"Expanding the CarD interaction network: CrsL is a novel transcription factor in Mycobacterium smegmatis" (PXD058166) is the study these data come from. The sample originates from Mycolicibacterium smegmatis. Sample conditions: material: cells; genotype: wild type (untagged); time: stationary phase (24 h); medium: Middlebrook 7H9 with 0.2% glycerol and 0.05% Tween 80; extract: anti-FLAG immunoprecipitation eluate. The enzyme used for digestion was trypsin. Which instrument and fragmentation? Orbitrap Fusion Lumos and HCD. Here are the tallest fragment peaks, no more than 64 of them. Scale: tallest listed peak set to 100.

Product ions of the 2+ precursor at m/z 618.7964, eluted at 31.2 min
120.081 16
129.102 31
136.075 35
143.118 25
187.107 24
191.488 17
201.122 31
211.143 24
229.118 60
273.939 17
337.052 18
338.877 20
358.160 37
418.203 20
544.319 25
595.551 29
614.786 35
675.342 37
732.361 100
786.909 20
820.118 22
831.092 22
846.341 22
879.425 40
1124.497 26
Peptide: IDEFGGSLENR (99%)
Modifications: none; Precursor mass error: +0.0 ppm; Intensity explained: 45%; Bond coverage: 5 of 10; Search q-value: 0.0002; Taxon: Mycolicibacterium smegmatis; Precursor neutral mass: 1235.578 Da; Stretches of unproven order: I1-D2, G6-L8, E9-R11
Assigned peaks: {"120.08": "F immonium", "201.12": "a2", "229.12": "b2", "358.16": "b3", "418.20": "y3", "675.34": "y6", "732.36": "y7", "879.43": "y8"}